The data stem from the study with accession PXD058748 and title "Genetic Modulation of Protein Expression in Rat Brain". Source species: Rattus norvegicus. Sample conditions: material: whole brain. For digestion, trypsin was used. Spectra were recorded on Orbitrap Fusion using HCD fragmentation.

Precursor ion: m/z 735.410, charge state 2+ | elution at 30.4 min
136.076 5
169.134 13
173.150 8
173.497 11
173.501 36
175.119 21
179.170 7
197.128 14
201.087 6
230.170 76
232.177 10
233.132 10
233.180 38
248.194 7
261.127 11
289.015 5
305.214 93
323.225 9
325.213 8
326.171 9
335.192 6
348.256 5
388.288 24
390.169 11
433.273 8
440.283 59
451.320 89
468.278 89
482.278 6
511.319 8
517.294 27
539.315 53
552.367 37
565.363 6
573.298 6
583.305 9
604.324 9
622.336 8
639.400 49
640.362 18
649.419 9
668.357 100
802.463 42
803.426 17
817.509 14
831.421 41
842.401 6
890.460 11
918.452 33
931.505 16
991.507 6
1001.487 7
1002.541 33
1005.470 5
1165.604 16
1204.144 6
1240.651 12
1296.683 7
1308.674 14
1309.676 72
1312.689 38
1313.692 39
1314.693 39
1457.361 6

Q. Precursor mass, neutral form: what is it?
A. A neutral mass of 1468.805 Da follows from (m/z − 1.00728) × 2.

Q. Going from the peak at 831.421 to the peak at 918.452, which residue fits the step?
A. Between the peaks lies a gap of 87.031, matching serine (S), for which the residue mass is 87.032.

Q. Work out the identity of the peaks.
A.
y(1) +K(tmtpro)	451.320
y(2) +T	552.367
y(3) +S	639.400
y(4) +Y	802.463
y(5) +E	931.505
y(6) +A	1002.541
b(1) +(tmtpro)-Y	468.278
b(2) +A	539.315
b(3) +E	668.357
b(4) +Y	831.421
b(5) +S	918.452
b(6)-H2O	1001.487
a(1)	440.283
a(2)	511.319
a(3)	640.362
a(4)	803.426
a(5)	890.460
internal AE	201.087
immonium Y	136.076
cleaved tag	305.214

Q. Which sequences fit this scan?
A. (tmtpro)-YAEYSTK(tmtpro)
Chance of being right: 0.99

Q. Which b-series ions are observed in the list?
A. b1, b2, b3, b4 and b5.